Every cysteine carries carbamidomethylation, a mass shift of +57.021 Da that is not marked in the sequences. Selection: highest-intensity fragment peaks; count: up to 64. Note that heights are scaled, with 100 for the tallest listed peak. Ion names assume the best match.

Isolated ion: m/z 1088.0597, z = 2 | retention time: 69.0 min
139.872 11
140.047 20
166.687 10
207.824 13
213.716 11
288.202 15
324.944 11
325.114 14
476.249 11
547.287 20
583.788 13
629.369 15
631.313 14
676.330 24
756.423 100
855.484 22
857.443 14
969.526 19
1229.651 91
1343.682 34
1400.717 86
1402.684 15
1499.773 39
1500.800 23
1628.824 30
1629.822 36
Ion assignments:
- y2, 288.202
- b6, 547.287
- b7, 676.330
- y6, 756.423
- y7, 855.484
- y8, 969.526
- y10, 1229.651
- y11, 1343.682
- y12, 1400.717
- y13, 1499.773
- y14, 1628.824
- b16, 1629.822
Suggested sequence: AGFTAVEVGNPYNVPIEELR (confident)
PTMs: none; Formula: C98H151N25O31; Calculated monoisotopic mass: 2174.1008 Da; Mass error: +1.9 ppm; Cleavages seen: 10 of 19; Protein match: Putative hydroxypyruvate isomerase (LOC116294838, A0A6P8HT19); Precursor neutral mass: 2174.105 Da; Stretches of unproven order: A1-V6, P11-Y12, P15-I16, L19-R20

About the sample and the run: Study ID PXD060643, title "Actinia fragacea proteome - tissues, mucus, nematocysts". The sample is from Actinia fragacea. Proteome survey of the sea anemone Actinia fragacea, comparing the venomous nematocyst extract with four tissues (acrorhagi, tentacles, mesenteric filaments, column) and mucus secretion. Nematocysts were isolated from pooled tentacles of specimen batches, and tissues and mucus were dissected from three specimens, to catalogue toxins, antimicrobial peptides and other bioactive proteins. Sample details: extract: SDT buffer protein extract, trypsin digest. Digested with trypsin. Instrument: Q Exactive HF.